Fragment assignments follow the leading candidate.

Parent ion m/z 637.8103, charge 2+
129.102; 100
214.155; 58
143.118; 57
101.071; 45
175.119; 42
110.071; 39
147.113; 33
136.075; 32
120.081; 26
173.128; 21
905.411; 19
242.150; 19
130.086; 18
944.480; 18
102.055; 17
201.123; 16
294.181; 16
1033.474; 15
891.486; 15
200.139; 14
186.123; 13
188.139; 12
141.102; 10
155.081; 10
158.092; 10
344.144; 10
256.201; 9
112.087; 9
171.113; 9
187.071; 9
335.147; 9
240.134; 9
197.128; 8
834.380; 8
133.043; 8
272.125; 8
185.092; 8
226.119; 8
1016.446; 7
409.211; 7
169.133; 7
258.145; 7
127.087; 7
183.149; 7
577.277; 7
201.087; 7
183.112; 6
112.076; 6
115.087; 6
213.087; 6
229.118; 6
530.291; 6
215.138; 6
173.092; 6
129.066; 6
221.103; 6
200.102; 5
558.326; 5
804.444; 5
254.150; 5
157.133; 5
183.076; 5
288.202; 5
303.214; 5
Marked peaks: 214.155 (a2) | 101.071 (a1) | 175.119 (y1) | 905.411 (y7) | 242.150 (b2) | 102.055 (immonium E) | 1033.474 (y8) | 158.092 (y1-NH3) | 112.087 (immonium R-NH3) | 335.147 (y2) | 834.380 (y6) | 133.043 (immonium C(cam)) | 1016.446 (y8-NH3) | 577.277 (y4) | 129.066 (b1)
Ranking:
  [Carbamidomethyl]-ALQAQEIEC[Carbamidomethyl]R: favoured
Precursor neutral mass: 1273.606 Da

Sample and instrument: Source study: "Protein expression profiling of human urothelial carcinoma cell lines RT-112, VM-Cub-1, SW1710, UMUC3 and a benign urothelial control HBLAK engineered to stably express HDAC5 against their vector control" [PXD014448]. Source organism: Homo sapiens. Conditions of this sample: strain: HBLAK; material: cultured cells; genotype: empty vector control; health: benign urothelial; medium: CnT-Prime epithelial culture medium. For digestion, trypsin was used. Instrument and fragmentation method: Q Exactive, HCD.